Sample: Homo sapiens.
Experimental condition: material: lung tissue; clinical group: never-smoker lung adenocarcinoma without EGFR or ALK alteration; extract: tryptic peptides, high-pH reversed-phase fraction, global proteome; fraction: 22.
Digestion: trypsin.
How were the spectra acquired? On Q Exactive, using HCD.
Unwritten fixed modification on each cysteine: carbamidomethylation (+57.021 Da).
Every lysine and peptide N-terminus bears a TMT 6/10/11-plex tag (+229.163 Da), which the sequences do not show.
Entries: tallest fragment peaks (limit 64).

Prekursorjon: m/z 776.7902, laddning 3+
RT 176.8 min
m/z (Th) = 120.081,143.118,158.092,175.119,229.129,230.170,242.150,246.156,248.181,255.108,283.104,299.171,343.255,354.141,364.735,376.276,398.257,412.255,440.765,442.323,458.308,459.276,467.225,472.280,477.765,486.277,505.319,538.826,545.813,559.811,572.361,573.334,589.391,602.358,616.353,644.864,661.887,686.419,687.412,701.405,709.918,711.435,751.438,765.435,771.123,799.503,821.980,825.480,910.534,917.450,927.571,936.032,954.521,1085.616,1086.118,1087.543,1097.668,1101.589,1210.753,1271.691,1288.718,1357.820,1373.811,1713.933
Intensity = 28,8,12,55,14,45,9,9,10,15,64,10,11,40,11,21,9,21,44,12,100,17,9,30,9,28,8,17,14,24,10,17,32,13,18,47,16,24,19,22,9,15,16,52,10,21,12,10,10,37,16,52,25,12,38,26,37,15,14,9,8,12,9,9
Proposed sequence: TQLRNEFIGLQLLDVLAR (prob. 99%)
Mods: only the fixed ones | Error: -1.7 ppm | Explained intensity: 60% | Bond coverage: 14 of 17 | Residues the ladder does not order: T1-Q2, N5-E6, V15-L16
Interpreted peaks: 120.081 -> F immonium, 158.092 -> y(1)-NH3, 175.119 -> y(1), 229.129 -> y(2)-NH3, 230.170 -> cleaved tag, 242.150 -> internal QL, 246.156 -> y(2), 299.171 -> internal GLQ, 364.735 -> b(4)^2, 412.255 -> internal IGLQ, 458.308 -> y(4), 459.276 -> b(2), 477.765 -> b(6)-NH3^2, 486.277 -> b(6)^2, 559.811 -> b(7)^2, 572.361 -> b(3), 573.334 -> y(5), 616.353 -> b(8)^2, 644.864 -> b(9)^2, 686.419 -> y(6), 701.405 -> b(10)^2, 711.435 -> b(4)-NH3, 765.435 -> b(11)^2, 771.123 -> prec-NH3^3, 799.503 -> y(7), 821.980 -> b(12)^2, 825.480 -> b(5)-NH3, 910.534 -> y(8)-NH3, 936.032 -> b(14)^2, 954.521 -> b(6)-NH3, 1097.668 -> y(10), 1101.589 -> b(7)-NH3, 1210.753 -> y(11), 1271.691 -> b(9)-NH3, 1288.718 -> b(9), 1357.820 -> y(12)